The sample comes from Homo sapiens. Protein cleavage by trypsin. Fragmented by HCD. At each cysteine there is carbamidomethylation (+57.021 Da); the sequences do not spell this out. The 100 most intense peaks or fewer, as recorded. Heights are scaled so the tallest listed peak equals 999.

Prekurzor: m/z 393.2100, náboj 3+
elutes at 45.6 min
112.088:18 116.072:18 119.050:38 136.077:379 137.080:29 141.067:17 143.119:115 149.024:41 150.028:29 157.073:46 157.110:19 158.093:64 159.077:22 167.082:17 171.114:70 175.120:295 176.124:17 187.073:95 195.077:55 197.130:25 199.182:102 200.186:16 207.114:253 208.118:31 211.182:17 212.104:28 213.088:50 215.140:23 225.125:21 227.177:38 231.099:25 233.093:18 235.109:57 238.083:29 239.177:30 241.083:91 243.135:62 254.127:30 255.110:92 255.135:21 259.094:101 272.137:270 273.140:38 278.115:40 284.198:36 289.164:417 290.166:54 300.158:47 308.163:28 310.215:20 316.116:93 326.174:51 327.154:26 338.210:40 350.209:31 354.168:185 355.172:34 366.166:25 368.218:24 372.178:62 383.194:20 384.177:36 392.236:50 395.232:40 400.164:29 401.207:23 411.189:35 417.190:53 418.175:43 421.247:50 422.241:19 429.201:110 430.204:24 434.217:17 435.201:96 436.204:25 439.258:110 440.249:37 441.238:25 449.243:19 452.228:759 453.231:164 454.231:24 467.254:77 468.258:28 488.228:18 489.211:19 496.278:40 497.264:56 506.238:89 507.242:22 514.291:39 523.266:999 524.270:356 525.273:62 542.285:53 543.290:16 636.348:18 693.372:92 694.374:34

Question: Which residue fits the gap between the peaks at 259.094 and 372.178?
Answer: Observed difference: 113.084. Matching residue: leucine or isoleucine (L/I). Residue mass: 113.084.

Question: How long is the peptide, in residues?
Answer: Its length is 10 residues.

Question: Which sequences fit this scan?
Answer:
1. EELIGIAYNR, very likely, 90%

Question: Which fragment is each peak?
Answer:
y4 523.266
y3 452.228
y2 289.164
Imm-Y 136.077
y4 iso1 524.270
y1 175.120
y2-NH3 272.137
internal-AY-CO 207.114
b3-H2O 354.168
y3 iso1 453.231
internal-IG-CO 143.119
internal-LI-CO 199.182
b2 259.094
y3-NH3 435.201
y6 693.372
b2-H2O 241.083
y4-NH3 506.238
b4-H2O 467.254
internal-IG 171.114
y1-NH3 158.093
internal-EL 243.135
b3 372.178
y4 iso2 525.273
internal-AY 235.109
y2 iso1 290.166
b5 542.285
internal-YN 278.115
a5 514.291
y2-NH3 iso1 273.140
internal-LI 227.177
internal-LIG 284.198
y6 iso1 694.374
b3-H2O iso1 355.172
internal-AY-CO iso1 208.118
Imm-Y iso1 137.080
b4-H2O iso1 468.258
a2 231.099
y3-NH3 iso1 436.204
y3 iso2 454.231
internal-EL-CO 215.140
y4-NH3 iso1 507.242
internal-EL-H2O 225.125
y1-H2O 157.110
Imm-R-NH3 112.088
y5 636.348
y1 iso1 176.124
y3-H2O 434.217
b5 iso1 543.290
internal-LI-CO iso1 200.186

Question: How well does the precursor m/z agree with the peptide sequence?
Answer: Calculation gives m/z 393.2119, hence an error of -4.8 ppm.

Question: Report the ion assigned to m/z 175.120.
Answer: The signal at m/z 175.120 corresponds to y1, namely the last residue (R), charge 1+.